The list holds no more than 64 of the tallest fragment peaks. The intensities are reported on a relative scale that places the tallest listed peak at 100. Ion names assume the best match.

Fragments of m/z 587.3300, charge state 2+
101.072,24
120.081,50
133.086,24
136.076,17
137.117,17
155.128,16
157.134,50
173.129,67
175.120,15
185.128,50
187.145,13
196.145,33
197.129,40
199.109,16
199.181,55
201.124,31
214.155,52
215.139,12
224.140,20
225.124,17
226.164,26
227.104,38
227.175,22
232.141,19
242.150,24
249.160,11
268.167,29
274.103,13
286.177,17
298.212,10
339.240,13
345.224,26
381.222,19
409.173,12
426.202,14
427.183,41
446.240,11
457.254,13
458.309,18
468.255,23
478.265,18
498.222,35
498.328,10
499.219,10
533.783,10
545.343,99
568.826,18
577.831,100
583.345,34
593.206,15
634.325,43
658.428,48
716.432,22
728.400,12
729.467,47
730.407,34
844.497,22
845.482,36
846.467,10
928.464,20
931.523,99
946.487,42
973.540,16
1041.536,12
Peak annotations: y1 +R at 175.120, y2 +G at 232.141, y3 +I at 345.224, y4 +I at 458.309, y5 +S at 545.343, y6 +I at 658.428, y7 +A at 729.467, y8 +D at 844.497, y9 +S at 931.523, b2 +QL at 242.150, y9-H2O 2+ at 457.254, b2-H2O at 224.140, b2-NH3 at 225.124, b4-H2O at 426.202, b4-NH3 at 427.183, b5-NH3 at 498.222, a1 at 101.072, a2 at 214.155, parent-H2O 2+ at 577.831, int AI-CO at 157.134, int LS-CO at 173.129, int AI at 185.128, int II-CO at 199.181, int LS at 201.124, int II at 227.175, int SDA at 274.103
Top candidate: QLSDAISIIGR selected as M+1 (85%)
Mods: none
Calculated monoisotopic mass: 1171.6561 Da
Matched intensity: 56%
Precursor neutral mass: 1172.645 Da (M+1 peak)
Order not shown by the fragments: Q1-L2

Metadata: The sample analysed here came from Homo sapiens. Enzyme: trypsin. MS2 fragmentation method: HCD.